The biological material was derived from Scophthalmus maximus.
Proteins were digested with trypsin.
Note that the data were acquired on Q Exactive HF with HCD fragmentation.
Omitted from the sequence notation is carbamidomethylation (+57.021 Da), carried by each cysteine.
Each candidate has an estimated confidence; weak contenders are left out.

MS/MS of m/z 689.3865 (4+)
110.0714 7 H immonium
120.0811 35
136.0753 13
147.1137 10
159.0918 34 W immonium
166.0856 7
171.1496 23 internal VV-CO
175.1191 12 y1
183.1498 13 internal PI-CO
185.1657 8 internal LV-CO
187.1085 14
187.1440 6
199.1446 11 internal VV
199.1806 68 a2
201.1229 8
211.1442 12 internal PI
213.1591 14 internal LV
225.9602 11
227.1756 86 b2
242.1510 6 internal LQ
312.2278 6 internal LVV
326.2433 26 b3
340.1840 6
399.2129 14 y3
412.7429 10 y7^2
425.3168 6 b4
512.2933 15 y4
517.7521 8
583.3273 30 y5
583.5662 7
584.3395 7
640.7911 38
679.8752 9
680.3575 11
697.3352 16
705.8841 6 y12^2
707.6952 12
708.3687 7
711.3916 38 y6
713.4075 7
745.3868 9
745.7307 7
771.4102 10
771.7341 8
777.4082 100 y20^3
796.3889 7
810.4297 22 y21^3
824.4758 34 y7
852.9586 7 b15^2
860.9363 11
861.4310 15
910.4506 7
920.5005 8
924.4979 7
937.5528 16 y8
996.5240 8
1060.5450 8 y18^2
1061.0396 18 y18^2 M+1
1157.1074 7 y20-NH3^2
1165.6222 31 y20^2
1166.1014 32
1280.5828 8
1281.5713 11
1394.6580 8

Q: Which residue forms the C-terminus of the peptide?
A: Arginine, R.

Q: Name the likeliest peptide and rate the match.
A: ILVVPIEGSHWINMDILLQALHSR (0.99)

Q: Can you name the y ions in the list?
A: y1, y3, y4, y5, y6, y7, y8, y12, y18, y20 and y21.

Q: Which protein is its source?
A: UDP-glucuronosyltransferase (LOC118316306, A0A8D3BS39), residues 25 to 48.

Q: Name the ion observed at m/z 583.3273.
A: m/z 583.3273 is labelled y5, which refers to the last 5 residues (ALHSR), charge 1+.